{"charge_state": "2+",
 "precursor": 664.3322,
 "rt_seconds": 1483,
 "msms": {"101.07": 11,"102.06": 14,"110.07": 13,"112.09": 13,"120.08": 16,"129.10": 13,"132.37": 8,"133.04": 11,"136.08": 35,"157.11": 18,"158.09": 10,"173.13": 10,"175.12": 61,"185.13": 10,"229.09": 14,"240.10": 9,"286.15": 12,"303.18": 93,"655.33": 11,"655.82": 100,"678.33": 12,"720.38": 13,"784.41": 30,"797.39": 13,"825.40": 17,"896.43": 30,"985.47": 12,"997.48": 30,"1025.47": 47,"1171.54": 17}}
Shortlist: {"RWSTFFAEQR": "99%"}
PTMs: none; Calculated mass: 1326.6469 Da; Precursor mass error: +2.2 ppm; Share of listed intensity explained: 75%; Bond coverage: 8 of 9; Residues the ladder does not order: S3-T4
What each peak is: 101.07 Imm-Q; 102.06 Imm-E; 112.09 Imm-R-NH3; 120.08 Imm-F; 157.11 y1-H2O+; 158.09 y1-NH3+; 175.12 y1+; 286.15 y2-NH3+; 303.18 y2+; 655.82 parent-NH3++; 678.33 b5+; 797.39 y6+; 825.40 b6+; 896.43 b7+; 985.47 y8+; 997.48 a8+; 1025.47 b8+; 1171.54 y9+

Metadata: Enzyme: trypsin. Acquired on Q Exactive with HCD.